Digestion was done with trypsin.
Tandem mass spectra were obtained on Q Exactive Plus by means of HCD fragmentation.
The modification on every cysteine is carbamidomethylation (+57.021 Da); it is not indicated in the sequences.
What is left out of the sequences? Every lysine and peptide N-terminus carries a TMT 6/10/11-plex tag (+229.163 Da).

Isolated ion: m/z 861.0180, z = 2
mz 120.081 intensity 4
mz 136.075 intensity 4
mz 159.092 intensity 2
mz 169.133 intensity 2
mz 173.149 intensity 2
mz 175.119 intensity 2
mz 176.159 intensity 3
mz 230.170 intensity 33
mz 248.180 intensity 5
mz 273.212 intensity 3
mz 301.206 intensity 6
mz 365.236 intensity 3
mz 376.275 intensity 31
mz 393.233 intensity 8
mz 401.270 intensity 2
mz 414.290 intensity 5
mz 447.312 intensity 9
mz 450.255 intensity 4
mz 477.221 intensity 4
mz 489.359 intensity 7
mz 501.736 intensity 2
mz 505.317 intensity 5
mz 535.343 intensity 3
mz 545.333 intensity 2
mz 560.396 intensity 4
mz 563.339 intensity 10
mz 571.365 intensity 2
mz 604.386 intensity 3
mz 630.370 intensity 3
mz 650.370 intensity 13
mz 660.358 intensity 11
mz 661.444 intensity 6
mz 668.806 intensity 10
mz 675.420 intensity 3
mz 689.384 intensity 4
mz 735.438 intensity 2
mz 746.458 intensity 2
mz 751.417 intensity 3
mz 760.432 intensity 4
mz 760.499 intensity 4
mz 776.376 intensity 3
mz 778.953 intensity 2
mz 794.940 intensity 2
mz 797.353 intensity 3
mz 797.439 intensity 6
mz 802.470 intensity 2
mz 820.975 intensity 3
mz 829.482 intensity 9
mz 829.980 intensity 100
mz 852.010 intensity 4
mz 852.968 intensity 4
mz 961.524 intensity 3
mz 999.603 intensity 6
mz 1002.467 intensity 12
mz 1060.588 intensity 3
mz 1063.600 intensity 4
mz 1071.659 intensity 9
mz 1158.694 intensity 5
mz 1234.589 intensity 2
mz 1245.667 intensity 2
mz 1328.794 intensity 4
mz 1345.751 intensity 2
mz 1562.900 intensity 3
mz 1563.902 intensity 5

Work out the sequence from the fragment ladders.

With m/z 861.0180 and charge 2+, the precursor has a neutral mass of 1720.021 Da.

y series (read from the C-terminus; start 19.018, water plus a proton):
y1 376.275: +357.257 = K(+229.16)
y2 447.312: +71.037 = A
y3 560.396: +113.084 = L/I
y4 661.444: +101.048 = T
y 1071.659: +410.215 = a gap, not read here
y 1158.694: +87.035 = S
y 1328.794: +170.100 = a mass that would fit A + V, or G + L/I
Remaining mass between the last y ion and MH+: 392.23 = Y with the terminal +229.16

For the b series, read from the N-terminus and start from a proton (1.007):
b1 393.233: +392.226 = Y with the terminal +229.16
b2 450.255: +57.022 = G
b3 563.339: +113.084 = L/I
b4 650.370: +87.031 = S
b 961.524: +311.154 = a gap, not read here
b 1060.588: +99.064 = V
b 1345.751: +285.163 = a mass that would fit E + R, or V + W
From the final b ion to the whole peptide (MH+ minus water): 357.27 = K(+229.16)

That gives YGLS[gap 311.154]VTLAK; these steps do not settle the rest. L is written for L/I.

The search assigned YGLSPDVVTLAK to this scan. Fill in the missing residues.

The gap of 311.154 is PDV, calculated 311.148.
Calculated mass 1720.018 Da; observed 1720.021 Da.

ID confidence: 0.99
Annotated peaks: 376.275 [y1], 447.312 [y2], 560.396 [y3], 661.444 [y4], 1071.659 [y8], 1158.694 [y9], 1328.794 [y11], 393.233 [b1], 450.255 [b2], 563.339 [b3], 650.370 [b4], 961.524 [b7], 1060.588 [b8], 1345.751 [b11], 545.333 [b3-H2O], 365.236 [a1], 535.343 [a3], 852.010 [p-H2O++], 136.075 [imm. Y], 230.170 [cleaved tag]